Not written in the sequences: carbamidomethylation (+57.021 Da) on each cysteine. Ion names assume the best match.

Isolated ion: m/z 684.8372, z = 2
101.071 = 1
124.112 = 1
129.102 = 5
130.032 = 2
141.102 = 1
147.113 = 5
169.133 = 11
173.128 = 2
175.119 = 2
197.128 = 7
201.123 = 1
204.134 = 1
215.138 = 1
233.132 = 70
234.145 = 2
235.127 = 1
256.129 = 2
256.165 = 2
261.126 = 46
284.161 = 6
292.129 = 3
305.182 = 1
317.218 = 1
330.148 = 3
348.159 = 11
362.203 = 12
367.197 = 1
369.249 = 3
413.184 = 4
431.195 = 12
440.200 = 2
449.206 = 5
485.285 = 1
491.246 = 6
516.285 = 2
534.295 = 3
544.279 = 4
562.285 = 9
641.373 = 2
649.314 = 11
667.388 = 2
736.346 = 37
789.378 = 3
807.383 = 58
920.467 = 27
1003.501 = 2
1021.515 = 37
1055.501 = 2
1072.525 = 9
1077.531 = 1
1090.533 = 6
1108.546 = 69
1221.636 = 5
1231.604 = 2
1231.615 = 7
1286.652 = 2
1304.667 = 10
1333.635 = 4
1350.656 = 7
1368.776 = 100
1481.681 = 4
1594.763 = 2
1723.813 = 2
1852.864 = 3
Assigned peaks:
129.102 y1-H2O
147.113 y1
173.128 LS-CO internal
197.128 b2-CH4SO
201.123 LS internal
215.138 TL internal
233.132 a2
234.145 y2
261.126 b2
284.161 b3-CH4SO
305.182 y3
330.148 b3-H2O
348.159 b3
362.203 y4
431.195 b4-H2O
449.206 b4
491.246 y5
534.295 a5
544.279 b5-H2O
562.285 b5
649.314 y7
736.346 y8
789.378 b8-H2O
807.383 b8
920.467 y10
1003.501 y11-H2O
1021.515 y11
1090.533 y12-H2O
1108.546 y12
1221.636 y13
Best candidate: M[+15.9949]LSTLASSAEGASK (99%)
Molecular formula: C55H97N15O23S | Precursor mass error: -0.3 ppm | Bonds covered: 13 of 13 | Neutral mass: 1367.660 Da | Order not shown by the fragments: none

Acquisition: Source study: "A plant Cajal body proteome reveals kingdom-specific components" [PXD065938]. The specimen is from Nicotiana benthamiana. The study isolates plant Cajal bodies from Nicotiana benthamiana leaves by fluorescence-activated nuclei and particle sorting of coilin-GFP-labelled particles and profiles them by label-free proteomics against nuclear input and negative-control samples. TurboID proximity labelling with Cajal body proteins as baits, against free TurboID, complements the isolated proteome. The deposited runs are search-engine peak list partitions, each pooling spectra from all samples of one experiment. Conditions of this sample: material: leaf nuclear fractions and isolated Cajal bodies; extract: fluorescence-activated sorted nuclei and particles, crosslink reversed; method: label-free, Orbitrap Exploris 480, top20 HCD; pooled peak list. enzyme=trypsin. Note that fragments of known charge are reported as if singly charged.